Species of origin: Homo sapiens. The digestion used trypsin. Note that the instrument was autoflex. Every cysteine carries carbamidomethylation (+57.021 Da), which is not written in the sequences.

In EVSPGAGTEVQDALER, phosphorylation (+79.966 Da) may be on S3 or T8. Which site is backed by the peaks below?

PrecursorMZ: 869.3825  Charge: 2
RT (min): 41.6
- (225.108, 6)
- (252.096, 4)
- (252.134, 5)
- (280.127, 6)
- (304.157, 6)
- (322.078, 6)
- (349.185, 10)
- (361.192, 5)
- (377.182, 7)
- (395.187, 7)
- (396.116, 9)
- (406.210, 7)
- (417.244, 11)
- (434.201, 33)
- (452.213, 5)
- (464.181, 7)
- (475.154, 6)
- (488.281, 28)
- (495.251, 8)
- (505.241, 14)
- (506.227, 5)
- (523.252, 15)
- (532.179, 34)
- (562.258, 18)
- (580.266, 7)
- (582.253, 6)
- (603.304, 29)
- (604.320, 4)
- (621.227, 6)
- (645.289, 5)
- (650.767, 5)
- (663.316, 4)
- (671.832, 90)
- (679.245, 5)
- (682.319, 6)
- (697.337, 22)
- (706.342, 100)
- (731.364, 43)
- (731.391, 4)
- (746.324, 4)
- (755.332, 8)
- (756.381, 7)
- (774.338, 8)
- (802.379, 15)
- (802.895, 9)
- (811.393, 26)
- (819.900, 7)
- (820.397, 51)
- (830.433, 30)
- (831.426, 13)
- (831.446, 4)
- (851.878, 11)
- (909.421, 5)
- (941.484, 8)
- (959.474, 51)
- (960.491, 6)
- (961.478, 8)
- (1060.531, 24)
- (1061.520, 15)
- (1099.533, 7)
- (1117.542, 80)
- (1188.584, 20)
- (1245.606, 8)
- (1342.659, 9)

The modification sits at S3, so the peptide is EVS[Phospho]PGAGTEVQDALER. It is S3, and not T8, that fits y13^2 at 671.832, y9 at 1060.531 and y10 at 1117.542.

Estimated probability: 0.99
Identified fragments: y2 at 304.16, int S[Phospho]PG at 322.08, b4-H3PO4 at 395.19, b3 at 396.12, y3 at 417.24, b5-H3PO4 at 452.21, b4-H2O at 475.15, y4 at 488.28, b6-H3PO4 at 523.25, b5-H2O at 532.18, b7-H3PO4 at 580.27, y5 at 603.30, b6 at 621.23, y13-NH3^2 at 663.32, y13^2 at 671.83, y14-H3PO4^2 at 706.34, y6 at 731.36, y14-H2O^2 at 746.32, y14^2 at 755.33, prec-H3PO4^2 at 820.40, y7 at 830.43, b10-H3PO4 at 909.42, y8 at 959.47, y9 at 1060.53, y10-H2O at 1099.53, y10 at 1117.54, y11 at 1188.58, y12 at 1245.61, y13 at 1342.66